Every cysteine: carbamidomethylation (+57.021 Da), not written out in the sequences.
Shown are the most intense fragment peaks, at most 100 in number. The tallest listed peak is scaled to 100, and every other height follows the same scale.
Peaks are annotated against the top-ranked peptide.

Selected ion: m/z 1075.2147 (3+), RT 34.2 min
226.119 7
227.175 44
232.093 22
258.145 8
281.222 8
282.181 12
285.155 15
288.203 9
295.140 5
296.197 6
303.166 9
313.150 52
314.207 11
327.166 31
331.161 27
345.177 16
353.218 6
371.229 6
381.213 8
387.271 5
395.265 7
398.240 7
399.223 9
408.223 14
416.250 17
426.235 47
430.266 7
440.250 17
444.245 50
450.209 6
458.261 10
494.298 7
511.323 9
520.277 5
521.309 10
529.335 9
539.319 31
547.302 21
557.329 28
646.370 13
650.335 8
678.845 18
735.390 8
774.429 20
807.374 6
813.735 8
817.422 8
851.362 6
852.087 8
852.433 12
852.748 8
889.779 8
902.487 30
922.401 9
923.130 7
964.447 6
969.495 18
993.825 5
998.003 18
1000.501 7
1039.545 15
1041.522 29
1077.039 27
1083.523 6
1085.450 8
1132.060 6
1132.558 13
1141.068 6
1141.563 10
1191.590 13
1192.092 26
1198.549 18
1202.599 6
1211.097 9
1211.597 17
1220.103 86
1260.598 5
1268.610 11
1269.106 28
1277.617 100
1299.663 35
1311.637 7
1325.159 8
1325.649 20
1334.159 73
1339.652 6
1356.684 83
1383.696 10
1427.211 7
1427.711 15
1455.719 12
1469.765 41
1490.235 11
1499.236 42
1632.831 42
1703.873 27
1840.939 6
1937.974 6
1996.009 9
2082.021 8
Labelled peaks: 288.20: y2 +LR, 387.27: y3 +V, 547.30: y4 +C, 646.37: y5 +V, 774.43: y6 +Q, 902.49: y7 +Q, 1039.55: y8 +H, 520.28: y8 2+, 1202.60: y9 +Y, 1299.66: y10 +P, 650.34: y10 2+, 1356.68: y11 +G, 678.85: y11 2+, 1469.77: y12 +L, 735.39: y12 2+, 1632.83: y13 +Y, 1703.87: y14 +A, 852.43: y14 2+, 1840.94: y15 +H, 1937.97: y16 +P, 969.50: y16 2+, 998.00: y17 2+ +G, 2082.02: y18 +S, 1041.52: y18 2+, 1077.04: y19 2+ +A, 1141.07: y20 2+ +Q, 1191.59: y21 2+ +T, 1220.10: y22 2+ +G, 1277.62: y23 2+ +N[+0.9840], 1334.16: y24 2+ +L, 1427.21: y26 2+ +SV, 1455.72: y27 2+ +G, 1499.24: y28 2+ +S, 227.18: b2 +II, 314.21: b3 +S, 371.23: b4 +G, 458.26: b5 +S, 557.33: b6 +V, 1339.65: y11-NH3, 1132.06: y20-H2O 2+, 1132.56: y20-NH3 2+, 1211.10: y22-H2O 2+, 1211.60: y22-NH3 2+, 1268.61: y23-H2O 2+, 1269.11: y23-NH3 2+, 1325.16: y24-H2O 2+, 1325.65: y24-NH3 2+, 1490.24: y28-H2O 2+, 296.20: b3-H2O, 353.22: b4-H2O, 440.25: b5-H2O, 539.32: b6-H2O, 430.27: a5, 529.34: a6, 232.09: int. SGS, 258.15: int. ISG, 313.15: int. ASGP, 331.16: int. SGSV, 345.18: int. ISGS, 1141.56: y20 2+ 13C, 1192.09: y21 2+ 13C, 1427.71: y26 2+ 13C
Rank 1: IISGSVLN[+0.9840]GTQASGPHAYLGPYHQQVCVLR [confident, 99%]
Modifications: deamidation on N8
Error: -0.7 ppm
Share of listed intensity explained: 76%
Protein match: Na(+)-translocating NADH-quinone reductase subunit A (nqrA, B6EIC3)
Location: 298-327
Neutral mass: 3222.622 Da

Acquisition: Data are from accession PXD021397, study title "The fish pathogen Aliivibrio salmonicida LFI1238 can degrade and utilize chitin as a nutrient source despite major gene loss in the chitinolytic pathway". The material is from Aliivibrio salmonicida LFI1238. Recorded for this sample: strain: LFI1238; medium: minimal medium with 1% beta-chitin as sole carbon source; time: mid-exponential phase. Digestion of the proteins employed trypsin. Fragmentation was carried out by HCD, with Q Exactive as the instrument.